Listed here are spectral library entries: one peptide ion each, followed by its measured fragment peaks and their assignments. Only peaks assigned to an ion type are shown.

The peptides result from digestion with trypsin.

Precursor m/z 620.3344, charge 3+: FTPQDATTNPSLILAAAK
120.080 = 39 "immonium F"; 129.102 = 38 "y(1)-H2O";
147.112 = 14 "y(1)"; 218.150 = 13 "y(2)";
221.127 = 52 "a(2)"; 249.126 = 29 "b(2)";
360.225 = 21 "y(4)"; 412.182 = 21 "internal-PQDA";
473.302 = 37 "y(5)"; 513.230 = 13 "internal-PQDAT";
586.390 = 45 "y(6)"; 614.277 = 10 "internal-PQDATT";
642.289 = 7 "b(6)-H2O"; 699.472 = 51 "y(7)";
743.337 = 10 "b(7)-H2O"; 786.510 = 42 "y(8)";
865.555 = 10 "y(9)-H2O"; 883.561 = 100 "y(9)";
997.606 = 12 "y(10)"; 1098.651 = 6 "y(11)";
1610.869 = 8 "y(16)"
How sure: almost certain, 99%

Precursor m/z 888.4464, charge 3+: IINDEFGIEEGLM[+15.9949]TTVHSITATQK
120.081 = 19 "immonium F"; 147.113 = 10 "y(1)";
199.181 = 100 "a(2)"; 227.175 = 40 "b(2)";
258.142 = 9 "y(2)-NH3"; 275.172 = 10 "y(2)";
343.161 = 9 "internal-IND"; 359.122 = 38 "internal-NDE";
376.220 = 18 "y(3)"; 447.260 = 12 "y(4)";
456.242 = 15 "b(4)"; 506.192 = 14 "internal-NDEF";
548.305 = 26 "y(5)"; 585.287 = 9 "b(5)";
661.380 = 11 "y(6)"; 748.421 = 31 "y(7)";
885.479 = 54 "y(8)"; 984.548 = 20 "y(9)";
1085.593 = 22 "y(10)"; 1186.637 = 35 "y(11)";
1269.680 = 24 "y(12)-CH4SO"; 1333.678 = 21 "y(12)";
1439.790 = 11 "y(14)-CH4SO"; 1503.781 = 19 "y(14)";
1568.830 = 13 "y(15)-CH4SO"; 1632.829 = 38 "y(15)";
1697.865 = 15 "y(16)-CH4SO"; 1743.858 = 26 "y(16)-H2O";
1761.871 = 53 "y(16)"; 1867.987 = 28 "y(18)-CH4SO";
1874.953 = 22 "y(17)"; 1913.964 = 18 "y(18)-H2O";
1931.976 = 74 "y(18)"; 2061.029 = 12 "y(19)-H2O";
2079.041 = 57 "y(19)"; 2190.070 = 11 "y(20)-H2O";
2208.081 = 18 "y(20)"; 2259.117 = 8 "y(21)-CH4SO";
2323.118 = 13 "y(21)"; 2419.156 = 14 "y(22)-H2O";
2437.163 = 40 "y(22)"
How sure: almost certain, 99%